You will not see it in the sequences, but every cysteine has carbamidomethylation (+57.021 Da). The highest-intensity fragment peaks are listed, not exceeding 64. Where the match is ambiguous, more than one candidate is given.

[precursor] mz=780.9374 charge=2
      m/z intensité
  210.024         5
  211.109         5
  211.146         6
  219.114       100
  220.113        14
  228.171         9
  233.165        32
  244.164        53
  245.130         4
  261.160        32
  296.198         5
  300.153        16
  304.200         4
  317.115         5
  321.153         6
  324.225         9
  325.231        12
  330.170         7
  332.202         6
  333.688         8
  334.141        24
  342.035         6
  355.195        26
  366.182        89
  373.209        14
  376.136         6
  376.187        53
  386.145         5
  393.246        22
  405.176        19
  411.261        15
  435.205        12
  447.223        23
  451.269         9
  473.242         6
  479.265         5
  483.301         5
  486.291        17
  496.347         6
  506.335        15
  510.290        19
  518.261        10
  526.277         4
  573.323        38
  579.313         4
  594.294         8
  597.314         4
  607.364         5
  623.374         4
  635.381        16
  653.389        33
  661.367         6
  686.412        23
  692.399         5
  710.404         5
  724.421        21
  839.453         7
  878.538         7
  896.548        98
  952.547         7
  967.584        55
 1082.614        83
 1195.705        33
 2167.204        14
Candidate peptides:
  FAFLDAPLLSLEPK: 99%
Modifications: none
Chemical formula: C76H117N15O20
Calculated mass: 1559.8599 Da
Intensity explained: 71%
Cleavages seen: 10 of 13
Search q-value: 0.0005
From protein: Altered inheritance of mitochondria protein 6 (AIM6, Q07716)
Species: Saccharomyces cerevisiae
Precursor neutral mass: 1559.860 Da
Order not fixed by the main ion series: F1-A2, P7-L8, P13-K14
Peaks accounted for:
211.146: int. PL
219.114: b2
233.165: int. FL-CO
244.164: y2
261.160: int. FL
300.153: int. LDA
355.195: y3-H2O
366.182: b3
373.209: y3
376.187: int. FLD
411.261: int. PLLS
447.223: int. AFLD
451.269: a4
479.265: b4
486.291: y4
573.323: y5
594.294: b5
653.389: int. PLLSLE
686.412: y6
878.538: y8-H2O
896.548: y8
967.584: y9
1082.614: y10
1195.705: y11

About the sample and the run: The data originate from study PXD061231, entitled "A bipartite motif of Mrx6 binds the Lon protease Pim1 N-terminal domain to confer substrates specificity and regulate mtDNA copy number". The material is from Saccharomyces cerevisiae. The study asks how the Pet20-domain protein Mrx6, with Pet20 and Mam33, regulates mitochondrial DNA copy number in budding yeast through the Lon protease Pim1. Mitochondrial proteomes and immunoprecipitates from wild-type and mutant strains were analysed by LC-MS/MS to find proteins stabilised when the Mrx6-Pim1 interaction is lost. Sample conditions: material: mitochondria. Enzymatic digestion was performed using trypsin. MS used: impact II. Charge deconvolution was applied to those fragments whose charge was readable.